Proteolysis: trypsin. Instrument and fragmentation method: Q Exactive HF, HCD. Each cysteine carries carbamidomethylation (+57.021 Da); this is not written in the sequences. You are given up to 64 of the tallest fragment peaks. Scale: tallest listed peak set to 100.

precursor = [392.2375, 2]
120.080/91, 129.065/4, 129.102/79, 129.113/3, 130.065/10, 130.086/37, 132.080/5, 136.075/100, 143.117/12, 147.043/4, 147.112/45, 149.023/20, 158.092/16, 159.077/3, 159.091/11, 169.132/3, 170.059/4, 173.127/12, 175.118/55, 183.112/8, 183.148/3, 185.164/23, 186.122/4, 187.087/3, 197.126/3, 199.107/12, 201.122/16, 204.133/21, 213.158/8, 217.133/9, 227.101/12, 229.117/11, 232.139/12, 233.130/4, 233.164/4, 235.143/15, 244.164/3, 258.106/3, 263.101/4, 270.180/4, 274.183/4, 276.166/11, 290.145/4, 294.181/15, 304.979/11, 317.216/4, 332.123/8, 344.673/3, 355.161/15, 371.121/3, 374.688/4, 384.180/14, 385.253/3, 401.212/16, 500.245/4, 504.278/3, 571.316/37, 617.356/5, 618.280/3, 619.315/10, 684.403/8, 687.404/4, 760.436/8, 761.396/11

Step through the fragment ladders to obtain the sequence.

Since the precursor at m/z 392.2375 has charge 2+, its neutral mass is 782.460 Da.

Take water plus a proton (19.018) as the start and read the y series from the C-terminus:
y1 175.118: +156.100 = R
y3 401.212: +226.094 = possibly E + P (order not shown)
y5 571.316: +170.104 = possibly A + V, or G + L/I (order not shown)
y6 684.403: +113.087 = L/I
Interval from the last y ion to the full peptide (MH+): 99.06 = V

b series from the N-terminal end, starting value H+ (1.007):
b2 213.158: +212.151 = possibly L/I + V (order not shown)
b3 270.180: +57.022 = G

Between the cleavages of b 270.180 and y 401.212, by the precursor mass: 113.08 = L/I

These singly charged ions give only part of the sequence: VLGL(226.094 Da)R. I and L are not distinguished.

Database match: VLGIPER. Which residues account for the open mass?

226.094: PE, 226.095 by calculation
The whole peptide comes to 782.465 Da, against 782.460 measured.

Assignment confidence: good, 90%
Marked peaks: 129.113 is immonium R, 158.092 is y1-NH3+, 175.118 is y1+, 185.164 is a2+, 213.158 is b2+, 270.180 is b3+, 401.212 is y3+, 571.316 is y5+, 684.403 is y6+